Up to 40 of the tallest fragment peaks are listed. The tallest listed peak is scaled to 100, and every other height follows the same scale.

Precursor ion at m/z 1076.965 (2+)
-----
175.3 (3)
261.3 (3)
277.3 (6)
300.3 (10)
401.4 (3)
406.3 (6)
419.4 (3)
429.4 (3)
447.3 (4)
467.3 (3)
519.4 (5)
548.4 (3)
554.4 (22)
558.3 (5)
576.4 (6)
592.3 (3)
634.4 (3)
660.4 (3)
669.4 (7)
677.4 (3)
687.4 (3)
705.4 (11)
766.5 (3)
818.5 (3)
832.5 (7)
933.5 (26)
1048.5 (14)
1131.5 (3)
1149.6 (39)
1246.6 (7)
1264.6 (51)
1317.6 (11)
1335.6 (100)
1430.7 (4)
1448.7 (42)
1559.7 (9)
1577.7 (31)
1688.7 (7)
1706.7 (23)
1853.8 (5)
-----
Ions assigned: 175.3 y1, 467.3 y3, 554.4 y4, 669.4 y5, 832.5 y6, 933.5 y7, 1048.5 y8, 1149.6 y9, 1264.6 y10, 1335.6 y11, 1448.7 y12, 1577.7 y13, 1706.7 y14, 1853.8 y15, 300.3 b3, 447.3 b4, 576.4 b5, 705.4 b6, 818.5 b7, 1131.5 y9-H2O, 1246.6 y10-H2O, 1317.6 y11-H2O, 1430.7 y12-H2O, 1559.7 y13-H2O, 1688.7 y14-H2O, 429.4 b4-H2O, 558.3 b5-H2O, 687.4 b6-H2O, 419.4 a4, 548.4 a5, 677.4 a6
ID: ADLFEEIADTDTYDSYER
Confidence: 99%
Could also be: none
Modified residues: none | Intensity explained: 93%

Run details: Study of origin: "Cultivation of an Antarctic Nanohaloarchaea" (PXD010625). Sample details: run type: fraction series; organism: Candidatus Nanohaloarchaeum antarcticus with Halorubrum lacusprofundi (enrichment co-culture); material: cells (whole cell protein extract); extract: SDS-PAGE gel slice, in-gel trypsin digest; fraction: gel slice below 52 kDa. Digestion: trypsin. Instrument for these spectra: Orbitrap Fusion Lumos. The fragment scans are low resolution (about ±0.5 m/z).